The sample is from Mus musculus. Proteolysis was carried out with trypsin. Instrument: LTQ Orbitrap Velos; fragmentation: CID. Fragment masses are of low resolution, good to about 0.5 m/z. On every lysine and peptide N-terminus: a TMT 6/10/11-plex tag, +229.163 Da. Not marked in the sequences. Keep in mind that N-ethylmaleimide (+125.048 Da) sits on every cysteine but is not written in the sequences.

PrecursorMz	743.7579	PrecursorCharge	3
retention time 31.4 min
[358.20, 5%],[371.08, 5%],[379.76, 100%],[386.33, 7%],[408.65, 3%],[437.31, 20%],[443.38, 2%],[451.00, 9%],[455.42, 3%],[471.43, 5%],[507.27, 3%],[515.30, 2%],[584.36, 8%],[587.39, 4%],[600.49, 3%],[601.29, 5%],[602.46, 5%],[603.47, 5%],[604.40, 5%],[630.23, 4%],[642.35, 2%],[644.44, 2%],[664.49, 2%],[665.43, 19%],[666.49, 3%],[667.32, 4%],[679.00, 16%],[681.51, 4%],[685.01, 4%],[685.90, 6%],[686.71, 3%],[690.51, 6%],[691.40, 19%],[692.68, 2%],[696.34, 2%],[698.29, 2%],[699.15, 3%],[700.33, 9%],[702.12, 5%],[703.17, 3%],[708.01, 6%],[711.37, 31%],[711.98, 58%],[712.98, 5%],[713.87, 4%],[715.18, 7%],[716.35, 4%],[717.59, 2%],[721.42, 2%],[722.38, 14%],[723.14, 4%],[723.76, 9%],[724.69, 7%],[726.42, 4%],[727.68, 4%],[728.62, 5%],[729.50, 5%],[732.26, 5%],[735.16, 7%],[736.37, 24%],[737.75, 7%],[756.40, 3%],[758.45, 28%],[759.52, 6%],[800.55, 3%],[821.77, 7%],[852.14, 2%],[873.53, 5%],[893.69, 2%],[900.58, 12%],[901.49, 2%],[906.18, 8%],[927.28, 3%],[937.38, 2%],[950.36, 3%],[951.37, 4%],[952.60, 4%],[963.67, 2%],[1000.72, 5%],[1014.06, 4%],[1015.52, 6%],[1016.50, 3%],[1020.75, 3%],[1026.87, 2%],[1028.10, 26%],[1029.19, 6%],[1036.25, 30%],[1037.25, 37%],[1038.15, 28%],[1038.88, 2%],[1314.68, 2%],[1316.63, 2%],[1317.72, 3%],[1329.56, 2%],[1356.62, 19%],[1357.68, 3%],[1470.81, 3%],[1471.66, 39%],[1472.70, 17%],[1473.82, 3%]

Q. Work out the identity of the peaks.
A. 379.76 (y4++); 437.31 (y5++); 451.00 (b4++); 587.39 (b1+); 665.43 (y8++); 679.00 (b7++); 700.33 (b2+); 736.37 (b8++); 758.45 (y4+); 759.52 (y4+ 13C); 873.53 (y5+); 900.58 (b4+); 901.49 (b4+ 13C); 1028.10 (b11++); 1329.56 (y8+); 1356.62 (b7+); 1357.68 (b7+ 13C); 1471.66 (b8+); 1472.70 (b8+ 13C)

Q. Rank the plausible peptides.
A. KIAELCDDPKER (confident, 99%)

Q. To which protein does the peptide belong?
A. Vinculin (Vcl, Q64727), residues 417 to 428.

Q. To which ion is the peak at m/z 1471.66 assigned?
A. mz=1471.66; ion=b8+; description=the first 8 residues (KIAELCDD), charge 1+

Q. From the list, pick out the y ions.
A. y4, y5 and y8.